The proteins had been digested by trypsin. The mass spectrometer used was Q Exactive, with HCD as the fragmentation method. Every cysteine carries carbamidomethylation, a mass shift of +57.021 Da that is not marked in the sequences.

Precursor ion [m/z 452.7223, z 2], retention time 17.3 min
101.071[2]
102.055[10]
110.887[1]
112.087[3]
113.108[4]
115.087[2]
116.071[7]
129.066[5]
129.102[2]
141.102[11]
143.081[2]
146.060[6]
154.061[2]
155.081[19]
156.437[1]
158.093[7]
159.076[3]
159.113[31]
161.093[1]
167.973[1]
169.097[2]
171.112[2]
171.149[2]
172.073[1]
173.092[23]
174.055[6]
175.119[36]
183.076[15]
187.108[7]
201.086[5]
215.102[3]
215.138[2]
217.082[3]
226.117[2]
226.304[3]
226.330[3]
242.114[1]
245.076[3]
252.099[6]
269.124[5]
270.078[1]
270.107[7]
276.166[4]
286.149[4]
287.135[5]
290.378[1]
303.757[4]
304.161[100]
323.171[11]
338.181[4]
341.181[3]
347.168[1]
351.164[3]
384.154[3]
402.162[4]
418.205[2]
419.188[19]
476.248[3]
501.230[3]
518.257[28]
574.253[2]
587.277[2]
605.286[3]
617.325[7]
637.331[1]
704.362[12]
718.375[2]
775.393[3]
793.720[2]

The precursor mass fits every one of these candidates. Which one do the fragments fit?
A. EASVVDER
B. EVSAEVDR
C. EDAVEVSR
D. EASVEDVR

A, sequence EASVVDER. Tally of matched b and y ions: 8 for A, 3 for B, 3 for C and 6 for D.

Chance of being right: 0.99
Fragment matches: {"y1": 175.119, "y2": 304.161, "y3": 419.188, "y4": 518.257, "y5": 617.325, "y6": 704.362, "y7": 775.393, "b2": 201.086, "y1-NH3": 158.093, "y2-H2O": 286.149, "y2-NH3": 287.135, "y3-NH3": 402.162, "y4-NH3": 501.230, "b2-H2O": 183.076, "b3-H2O": 270.107, "a1": 102.055, "a2": 173.092, "internal AS": 159.076, "internal SV-CO": 159.113, "internal SV-H2O": 169.097, "internal SV": 187.108, "internal VD": 215.102, "internal DE-CO": 217.082, "internal DE": 245.076, "R-NH3 immonium": 112.087}